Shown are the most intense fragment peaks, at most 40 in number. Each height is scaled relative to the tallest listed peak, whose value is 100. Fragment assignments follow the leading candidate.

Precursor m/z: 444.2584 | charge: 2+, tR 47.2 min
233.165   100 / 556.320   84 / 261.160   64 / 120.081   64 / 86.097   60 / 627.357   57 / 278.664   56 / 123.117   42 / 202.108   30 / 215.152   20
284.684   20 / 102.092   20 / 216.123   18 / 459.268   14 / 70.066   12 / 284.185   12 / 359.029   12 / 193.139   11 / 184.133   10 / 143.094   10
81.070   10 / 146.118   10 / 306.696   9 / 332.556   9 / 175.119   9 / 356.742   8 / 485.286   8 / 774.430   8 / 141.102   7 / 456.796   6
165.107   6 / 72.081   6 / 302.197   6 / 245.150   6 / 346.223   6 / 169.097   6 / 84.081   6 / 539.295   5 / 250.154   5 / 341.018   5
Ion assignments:
ion	m/z
immonium P	70.07
immonium L/I	86.10
immonium F	120.08
internal AP-CO	141.10
internal AP	169.10
y1	175.12
a2	233.17
b2	261.16
y5(2+)	278.66
y4	459.27
y5-NH3	539.30
y5	556.32
y6	627.36
y7	774.43
What it could be:
* LFAPGNLR [secure]
Elemental formula: C41H66N12O10; Share of listed intensity explained: 64%; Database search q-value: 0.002; From protein: Sedoheptulose-bisphosphatase (SBP, D7FKR0); Residues: 253-260; Measured neutral mass: 886.502 Da; Order not shown by the fragments: G5-L7

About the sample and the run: Source organism: Ectocarpus siliculosus. Proteins were digested with trypsin. The instrument in this experiment was Q Exactive HF-X; ions were fragmented by HCD.